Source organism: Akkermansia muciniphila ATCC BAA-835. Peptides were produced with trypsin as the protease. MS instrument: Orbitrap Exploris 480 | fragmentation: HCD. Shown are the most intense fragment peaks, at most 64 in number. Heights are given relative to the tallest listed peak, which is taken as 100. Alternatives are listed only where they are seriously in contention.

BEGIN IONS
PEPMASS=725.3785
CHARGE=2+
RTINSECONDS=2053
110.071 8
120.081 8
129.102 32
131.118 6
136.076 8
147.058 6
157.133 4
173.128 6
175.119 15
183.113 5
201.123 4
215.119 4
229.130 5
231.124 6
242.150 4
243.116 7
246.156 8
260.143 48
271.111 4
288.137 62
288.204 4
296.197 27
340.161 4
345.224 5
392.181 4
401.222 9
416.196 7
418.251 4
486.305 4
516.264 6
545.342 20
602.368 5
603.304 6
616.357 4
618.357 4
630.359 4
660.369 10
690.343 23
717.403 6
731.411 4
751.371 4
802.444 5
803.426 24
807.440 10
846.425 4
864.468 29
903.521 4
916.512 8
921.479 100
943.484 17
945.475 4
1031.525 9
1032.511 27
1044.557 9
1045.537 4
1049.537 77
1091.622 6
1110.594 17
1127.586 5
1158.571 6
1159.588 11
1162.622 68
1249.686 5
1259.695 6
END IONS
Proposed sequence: LC[Propionamide]IQGGFDSLVAR
Reliability: 75%
Measured neutral mass: 1448.742 Da
Ion assignments: 921.479 is y9 | 1049.537 is y10 | 1162.622 is y11 | 288.137 is b2 | 260.143 is a2 | 1032.511 is y10-NH3 | 545.342 is y5 | 175.119 is y1 | 660.369 is y6 | 807.440 is y7 | 401.222 is b3 | 1031.525 is y10-H2O | 246.156 is y2 | 120.081 is immonium F | 416.196 is internal C[Propionamide]IQ | 516.264 is y10-H2O++ | 173.128 is internal SL-CO | 183.113 is internal SL-H2O | 345.224 is y3 | 229.130 is y2-NH3 | 242.150 is internal IQ | 201.123 is internal SL